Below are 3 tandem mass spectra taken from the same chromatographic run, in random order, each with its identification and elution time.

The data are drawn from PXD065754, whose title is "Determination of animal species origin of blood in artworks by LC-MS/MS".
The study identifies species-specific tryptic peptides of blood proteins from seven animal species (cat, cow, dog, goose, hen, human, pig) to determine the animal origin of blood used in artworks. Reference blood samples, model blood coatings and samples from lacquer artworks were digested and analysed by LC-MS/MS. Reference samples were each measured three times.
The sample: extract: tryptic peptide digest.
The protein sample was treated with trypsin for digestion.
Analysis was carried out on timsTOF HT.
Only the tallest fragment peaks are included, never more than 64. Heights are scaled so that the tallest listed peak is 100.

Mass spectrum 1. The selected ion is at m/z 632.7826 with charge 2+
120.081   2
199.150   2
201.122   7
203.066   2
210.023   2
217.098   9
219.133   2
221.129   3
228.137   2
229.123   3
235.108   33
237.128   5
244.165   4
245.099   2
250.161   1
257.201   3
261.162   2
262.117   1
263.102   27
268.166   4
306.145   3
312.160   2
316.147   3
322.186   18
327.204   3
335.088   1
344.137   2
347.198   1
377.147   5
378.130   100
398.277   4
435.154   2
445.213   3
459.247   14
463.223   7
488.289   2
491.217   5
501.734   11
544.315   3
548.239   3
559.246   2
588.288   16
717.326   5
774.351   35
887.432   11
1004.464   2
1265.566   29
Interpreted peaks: b3 at 378.130, y6 at 774.351, a2 at 235.108, b2 at 263.102, y2 at 322.186, y4 at 588.288, y3 at 459.247, y7 at 887.432, y8++ at 501.734, y5 at 717.326, b4 at 491.217, b5 at 548.239, imm. F at 120.081, y9++ at 559.246
Assignment: FN[+0.9840]DLGEEHFR
Reliability: secure, 99%
RT: 36.9 min

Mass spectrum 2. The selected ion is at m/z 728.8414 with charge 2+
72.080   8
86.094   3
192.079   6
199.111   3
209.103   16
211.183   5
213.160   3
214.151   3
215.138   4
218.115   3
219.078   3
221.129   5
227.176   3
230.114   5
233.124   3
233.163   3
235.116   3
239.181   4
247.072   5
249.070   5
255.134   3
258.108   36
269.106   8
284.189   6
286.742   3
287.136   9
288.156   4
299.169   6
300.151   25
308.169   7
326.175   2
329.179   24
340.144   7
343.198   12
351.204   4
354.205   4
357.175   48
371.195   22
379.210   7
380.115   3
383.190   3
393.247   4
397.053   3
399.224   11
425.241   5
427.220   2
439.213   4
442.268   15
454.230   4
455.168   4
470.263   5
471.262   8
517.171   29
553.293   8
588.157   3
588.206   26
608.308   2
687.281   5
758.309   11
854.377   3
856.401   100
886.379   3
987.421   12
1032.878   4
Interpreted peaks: b4 at 357.175, internal-ADA at 258.108, y4 at 517.171, y5 at 588.206, a4 at 329.179, internal-ADAL at 371.195, a5 at 442.268, y9 at 987.421, internal-LTQ at 343.198, y7 at 758.309, imm. V at 72.080, b6-H2O at 553.293, internal-AHM at 340.144, internal-AVAH at 379.210, y2 at 249.070, y6 at 687.281, b5 at 470.263, internal-VAHM at 439.213, internal-AHMD at 455.168, y8 at 886.379, y3 at 380.115, imm. L/I at 86.094
Assignment: VADALTQAVAHMDD
Reliability: secure, 99%
RT: 53.9 min

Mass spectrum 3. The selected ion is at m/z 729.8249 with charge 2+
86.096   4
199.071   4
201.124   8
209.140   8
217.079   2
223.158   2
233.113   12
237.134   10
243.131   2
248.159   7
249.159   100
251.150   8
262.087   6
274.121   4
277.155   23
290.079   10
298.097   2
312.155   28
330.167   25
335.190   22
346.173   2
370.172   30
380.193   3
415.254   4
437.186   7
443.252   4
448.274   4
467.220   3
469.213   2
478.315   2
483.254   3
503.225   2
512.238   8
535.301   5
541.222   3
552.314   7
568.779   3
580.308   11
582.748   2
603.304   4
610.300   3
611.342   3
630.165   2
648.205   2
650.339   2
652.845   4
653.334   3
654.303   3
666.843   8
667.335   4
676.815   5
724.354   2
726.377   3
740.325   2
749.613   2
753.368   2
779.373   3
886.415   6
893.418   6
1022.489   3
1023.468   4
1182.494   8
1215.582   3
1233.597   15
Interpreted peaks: a2 at 249.159, b2 at 277.155, y3 at 335.190, y10 at 1182.494, y2 at 248.159, b3 at 437.186, y8 at 893.418, y5 at 535.301, imm. L/I at 86.096, y4 at 448.274, y7 at 779.373, y6 at 650.339, y10-H2O++ at 582.748, y9-NH3++ at 503.225
Assignment: YIC[+57.0215]ENQ[+0.9840]DSISTK
Reliability: probable, 95%
RT: 30.2 min